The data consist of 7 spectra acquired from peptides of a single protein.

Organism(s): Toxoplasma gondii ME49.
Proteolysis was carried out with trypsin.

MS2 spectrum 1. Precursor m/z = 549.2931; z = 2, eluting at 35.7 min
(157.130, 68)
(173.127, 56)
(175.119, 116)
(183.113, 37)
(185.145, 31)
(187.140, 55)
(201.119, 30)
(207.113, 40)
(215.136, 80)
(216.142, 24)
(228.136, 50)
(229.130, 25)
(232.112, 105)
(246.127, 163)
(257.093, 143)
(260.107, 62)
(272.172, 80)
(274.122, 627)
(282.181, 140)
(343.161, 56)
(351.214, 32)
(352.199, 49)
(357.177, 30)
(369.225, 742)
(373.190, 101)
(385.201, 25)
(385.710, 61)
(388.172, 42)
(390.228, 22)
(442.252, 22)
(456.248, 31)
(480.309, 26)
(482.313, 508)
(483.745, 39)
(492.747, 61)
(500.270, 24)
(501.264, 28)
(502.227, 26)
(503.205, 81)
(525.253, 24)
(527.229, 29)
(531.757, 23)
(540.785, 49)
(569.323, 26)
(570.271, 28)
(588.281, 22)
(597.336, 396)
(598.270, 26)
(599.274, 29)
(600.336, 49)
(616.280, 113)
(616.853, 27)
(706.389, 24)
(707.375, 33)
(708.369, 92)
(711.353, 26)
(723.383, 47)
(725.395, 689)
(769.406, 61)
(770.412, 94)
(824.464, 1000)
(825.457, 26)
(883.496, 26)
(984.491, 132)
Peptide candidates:
- LC(+57.02)VQDLPPR [99%]
Marked peaks: 175.119 is y1, 272.172 is y2, 369.225 is y3, 482.313 is y4, 597.336 is y5, 725.395 is y6, 824.464 is y7, 984.491 is y8, 492.747 is y8(2+), 274.122 is b2, 373.190 is b3, 616.280 is b5, 351.214 is y3-18, 352.199 is y3-17, 708.369 is y6-17, 483.745 is y8-18(2+), 598.270 is b5-18, 711.353 is b6-18, 246.127 is a2, 588.281 is a5, 540.785 is precursor-17(2+), 228.136 is internal VQ, 232.112 is internal C(+57.02)V-28, 260.107 is internal C(+57.02)V, 343.161 is internal VQD, 357.177 is internal QDL, 456.248 is internal VQDL

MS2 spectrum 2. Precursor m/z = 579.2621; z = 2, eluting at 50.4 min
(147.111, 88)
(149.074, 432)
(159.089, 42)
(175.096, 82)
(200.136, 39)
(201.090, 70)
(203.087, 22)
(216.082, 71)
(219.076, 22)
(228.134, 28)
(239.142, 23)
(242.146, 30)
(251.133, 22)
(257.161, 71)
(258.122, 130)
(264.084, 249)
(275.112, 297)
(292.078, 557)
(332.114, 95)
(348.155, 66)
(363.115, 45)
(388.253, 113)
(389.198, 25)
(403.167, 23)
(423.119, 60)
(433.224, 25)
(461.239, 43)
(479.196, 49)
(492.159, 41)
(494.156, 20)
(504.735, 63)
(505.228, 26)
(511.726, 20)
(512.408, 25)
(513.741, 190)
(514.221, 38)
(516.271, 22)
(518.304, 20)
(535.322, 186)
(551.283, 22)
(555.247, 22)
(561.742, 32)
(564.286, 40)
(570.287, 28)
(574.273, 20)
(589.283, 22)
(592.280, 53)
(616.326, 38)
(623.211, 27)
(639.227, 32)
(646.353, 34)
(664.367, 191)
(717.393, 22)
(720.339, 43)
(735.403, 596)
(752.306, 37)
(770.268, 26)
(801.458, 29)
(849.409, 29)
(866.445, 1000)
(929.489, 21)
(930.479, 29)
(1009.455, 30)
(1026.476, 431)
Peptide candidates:
- MC(+57.02)MAEFLQK [99%]
Marked peaks: 147.111 is y1, 388.253 is y3, 535.322 is y4, 664.367 is y5, 735.403 is y6, 866.445 is y7, 1026.476 is y8, 513.741 is y8(2+), 292.078 is b2, 423.119 is b3, 494.156 is b4, 770.268 is b6, 257.161 is y2-18, 646.353 is y5-18, 717.393 is y6-18, 849.409 is y7-17, 1009.455 is y8-17, 504.735 is y8-18(2+), 505.228 is y8-17(2+), 264.084 is a2, 348.155 is internal AEF, 363.115 is internal C(+57.02)MA, 461.239 is internal AEFL, 479.196 is internal MAEF, 492.159 is internal C(+57.02)MAE

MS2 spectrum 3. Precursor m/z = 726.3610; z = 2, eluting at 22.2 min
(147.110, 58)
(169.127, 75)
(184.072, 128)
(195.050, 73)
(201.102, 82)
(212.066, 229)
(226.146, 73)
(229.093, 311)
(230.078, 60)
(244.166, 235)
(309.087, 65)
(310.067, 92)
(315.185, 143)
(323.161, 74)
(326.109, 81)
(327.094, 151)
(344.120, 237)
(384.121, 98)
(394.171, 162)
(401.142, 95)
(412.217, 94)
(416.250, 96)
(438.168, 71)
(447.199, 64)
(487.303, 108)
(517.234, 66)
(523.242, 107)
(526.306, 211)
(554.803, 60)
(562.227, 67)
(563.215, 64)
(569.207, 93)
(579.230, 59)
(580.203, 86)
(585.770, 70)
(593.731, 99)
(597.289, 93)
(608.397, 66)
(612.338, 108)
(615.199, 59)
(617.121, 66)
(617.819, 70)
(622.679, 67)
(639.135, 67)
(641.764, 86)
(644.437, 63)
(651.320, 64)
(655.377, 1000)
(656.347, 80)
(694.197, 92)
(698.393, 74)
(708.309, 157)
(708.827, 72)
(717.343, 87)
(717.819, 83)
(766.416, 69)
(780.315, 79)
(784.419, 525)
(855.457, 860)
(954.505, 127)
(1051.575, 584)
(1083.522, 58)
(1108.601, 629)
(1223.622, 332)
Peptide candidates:
- NNDGPVAEPAATAPK [99%]
Marked peaks: 244.166 is y2, 416.250 is y4, 655.377 is y7, 784.419 is y8, 855.457 is y9, 1051.575 is y11, 1108.601 is y12, 554.803 is y12(2+), 1223.622 is y13, 229.093 is b2, 344.120 is b3, 401.142 is b4, 766.416 is y8-18, 212.066 is b2-17, 326.109 is b3-18, 327.094 is b3-17, 780.315 is b8-17, 230.078 is internal ND, 412.217 is internal PAATA

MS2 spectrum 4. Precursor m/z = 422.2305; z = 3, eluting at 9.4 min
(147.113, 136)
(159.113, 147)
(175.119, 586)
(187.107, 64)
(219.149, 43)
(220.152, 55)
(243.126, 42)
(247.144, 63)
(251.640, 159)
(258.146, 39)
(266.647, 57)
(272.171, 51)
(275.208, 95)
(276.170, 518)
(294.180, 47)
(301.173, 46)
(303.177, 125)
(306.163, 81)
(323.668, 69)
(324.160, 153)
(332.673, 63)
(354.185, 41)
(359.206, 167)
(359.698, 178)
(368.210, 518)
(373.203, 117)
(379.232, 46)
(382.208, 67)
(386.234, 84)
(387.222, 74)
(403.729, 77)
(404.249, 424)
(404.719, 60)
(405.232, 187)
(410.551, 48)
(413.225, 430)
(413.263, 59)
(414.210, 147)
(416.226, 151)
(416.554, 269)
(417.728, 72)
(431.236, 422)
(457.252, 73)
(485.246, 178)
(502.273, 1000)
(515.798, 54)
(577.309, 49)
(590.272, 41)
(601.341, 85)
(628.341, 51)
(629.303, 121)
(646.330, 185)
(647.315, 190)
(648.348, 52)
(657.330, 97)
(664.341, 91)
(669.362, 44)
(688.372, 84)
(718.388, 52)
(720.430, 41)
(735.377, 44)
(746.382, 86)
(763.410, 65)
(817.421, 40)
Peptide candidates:
- KRYESVAQQR [99%]
Marked peaks: 175.119 is y1, 303.177 is y2, 431.236 is y3, 502.273 is y4, 251.640 is y4(2+), 601.341 is y5, 301.173 is y5(2+), 688.372 is y6, 817.421 is y7, 577.309 is b4, 664.341 is b5, 332.673 is b5(2+), 763.410 is b6, 382.208 is b6(2+), 417.728 is b7(2+), 413.225 is y3-18, 414.210 is y3-17, 485.246 is y4-17, 243.126 is y4-17(2+), 646.330 is b5-18, 647.315 is b5-17, 323.668 is b5-18(2+), 324.160 is b5-17(2+), 746.382 is b6-17, 373.203 is b6-18(2+), 416.226 is precursor-18(3+), 416.554 is precursor-17(3+), 159.113 is internal SV-28, 187.107 is internal SV, 258.146 is internal SVA

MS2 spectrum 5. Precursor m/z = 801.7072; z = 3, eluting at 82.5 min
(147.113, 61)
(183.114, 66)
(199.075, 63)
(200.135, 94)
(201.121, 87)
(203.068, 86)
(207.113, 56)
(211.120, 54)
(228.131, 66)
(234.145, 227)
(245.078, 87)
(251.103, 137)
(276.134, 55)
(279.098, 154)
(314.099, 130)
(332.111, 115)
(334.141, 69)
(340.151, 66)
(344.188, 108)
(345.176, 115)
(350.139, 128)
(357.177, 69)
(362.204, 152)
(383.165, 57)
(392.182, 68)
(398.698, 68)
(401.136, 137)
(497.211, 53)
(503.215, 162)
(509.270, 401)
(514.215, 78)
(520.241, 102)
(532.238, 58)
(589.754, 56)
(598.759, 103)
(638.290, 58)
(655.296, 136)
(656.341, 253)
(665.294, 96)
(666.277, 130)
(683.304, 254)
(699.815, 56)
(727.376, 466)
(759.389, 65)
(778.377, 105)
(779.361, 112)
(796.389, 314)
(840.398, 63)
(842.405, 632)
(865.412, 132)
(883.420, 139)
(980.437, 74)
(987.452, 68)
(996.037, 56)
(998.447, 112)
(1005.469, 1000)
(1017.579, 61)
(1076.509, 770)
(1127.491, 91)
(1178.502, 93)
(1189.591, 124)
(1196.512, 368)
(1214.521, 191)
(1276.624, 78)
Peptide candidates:
- QVEYYLSDESLAYDAFFQSK [99%]
Marked peaks: 147.113 is y1, 234.145 is y2, 362.204 is y3, 509.270 is y4, 656.341 is y5, 727.376 is y6, 842.405 is y7, 1005.469 is y8, 1076.509 is y9, 1189.591 is y10, 1276.624 is y11, 357.177 is b3, 520.241 is b4, 683.304 is b5, 796.389 is b6, 883.420 is b7, 998.447 is b8, 1127.491 is b9, 1214.521 is b10, 345.176 is y3-17, 987.452 is y8-18, 340.151 is b3-17, 503.215 is b4-17, 665.294 is b5-18, 666.277 is b5-17, 778.377 is b6-18, 779.361 is b6-17, 865.412 is b7-18, 980.437 is b8-18, 1196.512 is b10-18, 203.068 is internal SD, 245.078 is internal DE, 251.103 is internal YD-28, 276.134 is internal FQ, 279.098 is internal YD, 314.099 is internal SDE-18, 332.111 is internal SDE, 334.141 is internal DAF, 392.182 is internal VEY

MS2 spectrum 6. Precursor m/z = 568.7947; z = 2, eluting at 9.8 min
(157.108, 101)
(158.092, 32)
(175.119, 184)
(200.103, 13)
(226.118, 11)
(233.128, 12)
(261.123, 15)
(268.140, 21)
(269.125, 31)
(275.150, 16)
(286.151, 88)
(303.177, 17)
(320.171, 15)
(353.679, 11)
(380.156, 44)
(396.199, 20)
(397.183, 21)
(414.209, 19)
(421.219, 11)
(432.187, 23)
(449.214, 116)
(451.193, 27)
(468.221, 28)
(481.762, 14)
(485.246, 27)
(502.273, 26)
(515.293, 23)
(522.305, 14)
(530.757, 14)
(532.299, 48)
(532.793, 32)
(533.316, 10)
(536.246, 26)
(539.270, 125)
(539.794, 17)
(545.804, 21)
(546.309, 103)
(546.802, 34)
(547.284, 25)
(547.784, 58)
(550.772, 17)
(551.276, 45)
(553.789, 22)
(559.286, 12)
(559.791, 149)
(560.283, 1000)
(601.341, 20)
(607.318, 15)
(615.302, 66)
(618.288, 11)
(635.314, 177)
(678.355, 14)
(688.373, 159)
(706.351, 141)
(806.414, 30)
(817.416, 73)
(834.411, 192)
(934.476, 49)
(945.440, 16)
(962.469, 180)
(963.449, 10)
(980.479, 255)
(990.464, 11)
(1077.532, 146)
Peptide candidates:
- RYESVAQQR [99%]
Marked peaks: 175.119 is y1, 303.177 is y2, 502.273 is y4, 601.341 is y5, 688.373 is y6, 817.416 is y7, 980.479 is y8, 320.171 is b2, 449.214 is b3, 536.246 is b4, 635.314 is b5, 706.351 is b6, 353.679 is b6(2+), 834.411 is b7, 962.469 is b8, 157.108 is y1-18, 158.092 is y1-17, 286.151 is y2-17, 414.209 is y3-17, 485.246 is y4-17, 963.449 is y8-17, 432.187 is b3-17, 618.288 is b5-17, 945.440 is b8-17, 421.219 is a3, 607.318 is a5, 678.355 is a6, 806.414 is a7, 934.476 is a8, 559.791 is precursor-18(2+), 560.283 is precursor-17(2+), 200.103 is internal AQ

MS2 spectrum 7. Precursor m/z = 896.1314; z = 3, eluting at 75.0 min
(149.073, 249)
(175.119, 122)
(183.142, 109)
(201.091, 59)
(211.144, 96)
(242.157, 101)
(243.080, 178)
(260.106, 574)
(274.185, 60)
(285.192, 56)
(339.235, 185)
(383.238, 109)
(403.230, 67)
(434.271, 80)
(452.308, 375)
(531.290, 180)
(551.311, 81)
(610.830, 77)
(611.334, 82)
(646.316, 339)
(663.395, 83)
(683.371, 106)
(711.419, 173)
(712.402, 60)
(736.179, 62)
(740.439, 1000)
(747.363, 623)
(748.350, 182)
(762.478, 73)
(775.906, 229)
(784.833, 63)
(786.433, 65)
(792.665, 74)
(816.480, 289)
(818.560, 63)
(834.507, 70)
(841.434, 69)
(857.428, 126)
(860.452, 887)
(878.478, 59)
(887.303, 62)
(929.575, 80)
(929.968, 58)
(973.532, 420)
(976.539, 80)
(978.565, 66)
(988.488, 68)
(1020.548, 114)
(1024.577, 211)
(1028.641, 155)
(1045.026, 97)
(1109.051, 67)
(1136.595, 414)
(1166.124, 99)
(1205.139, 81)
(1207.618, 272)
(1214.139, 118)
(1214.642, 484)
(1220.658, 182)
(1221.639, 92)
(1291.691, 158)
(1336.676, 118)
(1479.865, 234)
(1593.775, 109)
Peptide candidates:
- MQPIKIPLGDGEAEAYILTDQEVR [99%]
Marked peaks: 175.119 is y1, 274.185 is y2, 403.230 is y3, 531.290 is y4, 646.316 is y5, 747.363 is y6, 860.452 is y7, 973.532 is y8, 1136.595 is y9, 1336.676 is y11, 1593.775 is y14, 988.488 is y18(2+), 1045.026 is y19(2+), 1214.139 is y22(2+), 260.106 is b2, 711.419 is b6, 775.906 is b15(2+), 857.428 is b16(2+), 1205.139 is y22-18(2+), 243.080 is b2-17, 211.144 is internal PI

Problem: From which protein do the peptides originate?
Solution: HTH La-type RNA-binding domain-containing protein (TGME49_268950, S8G965).

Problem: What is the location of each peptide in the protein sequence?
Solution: QVEYYLSDESLAYDAFFQSK (83-102), MQPIKIPLGDGEAEAYILTDQEVR (270-293), LCVQDLPPR (294-302), MCMAEFLQK (338-346), KRYESVAQQR (451-460), RYESVAQQR (452-460), NNDGPVAEPAATAPK (507-521).

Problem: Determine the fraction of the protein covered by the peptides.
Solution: Of 543 residues, they cover 87 (16%).